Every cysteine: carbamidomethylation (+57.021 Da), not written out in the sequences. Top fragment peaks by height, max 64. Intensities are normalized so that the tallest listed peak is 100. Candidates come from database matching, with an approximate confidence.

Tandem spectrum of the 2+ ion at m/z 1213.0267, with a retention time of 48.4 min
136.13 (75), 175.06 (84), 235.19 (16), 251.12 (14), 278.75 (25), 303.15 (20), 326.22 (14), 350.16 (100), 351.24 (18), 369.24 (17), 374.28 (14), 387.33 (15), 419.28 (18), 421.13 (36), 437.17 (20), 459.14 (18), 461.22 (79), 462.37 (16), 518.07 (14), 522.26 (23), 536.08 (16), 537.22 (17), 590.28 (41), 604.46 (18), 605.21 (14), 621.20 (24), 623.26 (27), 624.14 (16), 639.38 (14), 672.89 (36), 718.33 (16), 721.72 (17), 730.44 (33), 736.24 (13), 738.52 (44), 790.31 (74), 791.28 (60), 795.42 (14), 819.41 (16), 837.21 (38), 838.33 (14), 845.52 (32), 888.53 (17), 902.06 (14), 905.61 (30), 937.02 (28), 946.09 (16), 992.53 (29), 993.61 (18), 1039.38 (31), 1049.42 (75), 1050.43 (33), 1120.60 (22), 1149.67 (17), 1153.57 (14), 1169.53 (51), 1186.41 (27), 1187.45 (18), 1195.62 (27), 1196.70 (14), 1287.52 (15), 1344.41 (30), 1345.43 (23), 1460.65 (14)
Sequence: ADYADSLTEN[Deamidated]GTHGSDSLESAQR
Confidence: 0.95
Next best: none close
Formula: C97H149N29O44
Calculated mass: 2424.0313 Da
Precursor error: +3.1 ppm
Bonds covered: 19 of 22
Measured neutral mass: 2424.039 Da
Annotated peaks: 350.16 -> b3 | 175.06 -> y1 | 461.22 -> y4 | 136.13 -> imm. Y | 1049.42 -> y10 | 790.31 -> y7 | 590.28 -> y5 | 837.21 -> b8 | 672.89 -> y13²⁺ | 421.13 -> b4 | 730.44 -> y14²⁺ | 1050.43 -> y10 isotope | 845.52 -> y16²⁺ | 1344.41 -> y13 | 905.61 -> y8 | 992.53 -> y9 | 623.26 -> b6 | 1186.41 -> y11 | 1345.43 -> y13 isotope | 303.15 -> y2 | 1187.45 -> y11 isotope | 351.24 -> b3 isotope | 993.61 -> y9 isotope | 819.41 -> b8-H2O | 462.37 -> y4 isotope | 718.33 -> b7-H2O | 536.08 -> b5 | 1287.52 -> y12 | 902.06 -> y17²⁺ | 838.33 -> b8 isotope | 374.28 -> y3 | 518.07 -> b5-H2O | 736.24 -> b7

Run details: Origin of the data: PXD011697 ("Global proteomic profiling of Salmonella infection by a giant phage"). Species sampled: Salmonella phage SPN3US. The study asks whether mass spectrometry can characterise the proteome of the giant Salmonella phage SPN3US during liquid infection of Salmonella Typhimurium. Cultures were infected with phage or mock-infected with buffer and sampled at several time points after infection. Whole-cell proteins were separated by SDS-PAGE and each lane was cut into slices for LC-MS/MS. Experimental condition: material: cells; medium: M9CA medium with glucose. Proteins were proteolysed with trypsin. Recorded on Orbitrap Fusion Lumos. The fragment scans are low resolution (about ±0.5 m/z).